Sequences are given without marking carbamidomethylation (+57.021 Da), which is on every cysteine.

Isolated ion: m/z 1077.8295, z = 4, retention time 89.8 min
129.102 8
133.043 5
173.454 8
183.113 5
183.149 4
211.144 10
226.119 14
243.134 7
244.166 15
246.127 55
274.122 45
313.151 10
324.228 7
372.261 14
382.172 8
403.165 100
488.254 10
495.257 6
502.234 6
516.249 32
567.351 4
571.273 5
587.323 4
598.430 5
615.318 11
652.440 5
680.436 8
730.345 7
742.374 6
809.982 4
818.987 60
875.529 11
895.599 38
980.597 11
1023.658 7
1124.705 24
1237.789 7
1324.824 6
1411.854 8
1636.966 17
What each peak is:
- y2, 244.166
- y3, 372.261
- y5, 598.430
- y8, 895.599
- y9, 1023.658
- y10, 1124.705
- y11, 1237.789
- y12, 1324.824
- y13, 1411.854
- y15, 1636.966
- y15(2+), 818.987
- y16(2+), 875.529
- y18(2+), 980.597
- b2, 274.122
- b3, 403.165
- b4, 516.249
- b5, 615.318
- b6, 730.345
- y1-H2O, 129.102
- y15-H2O(2+), 809.982
- a1, 133.043
- a2, 246.127
- a4, 488.254
- a5, 587.323
- internal-LP-CO, 183.149
- internal-LP, 211.144
- internal-PQ, 226.119
- internal-LE, 243.134
- internal-PQS, 313.151
- internal-LPI, 324.228
- internal-PSILIK, 652.440
Peptide candidates:
* CLEIVDLDNIEEDSAYIKDLPILPQSSITQPSILIKPK - probable
PTMs: only the fixed ones
Chemical formula: C193H319N45O63S
Matched intensity: 91%
Bonds covered: 17 of 37
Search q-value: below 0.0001
Source protein: Molybdopterin oxidoreductase, chain B (SMUL_0273, A0AA86AIZ3)
Residues: 140-177

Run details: Organisms in this study: Sulfurospirillum multivorans and Sulfurospirillum cavolei NBRC 109482. Conditions of this sample: material: cells; extract: crude extract, short SDS gel cleanup. Enzyme: trypsin. Spectra from Orbitrap Fusion, fragmentation method HCD.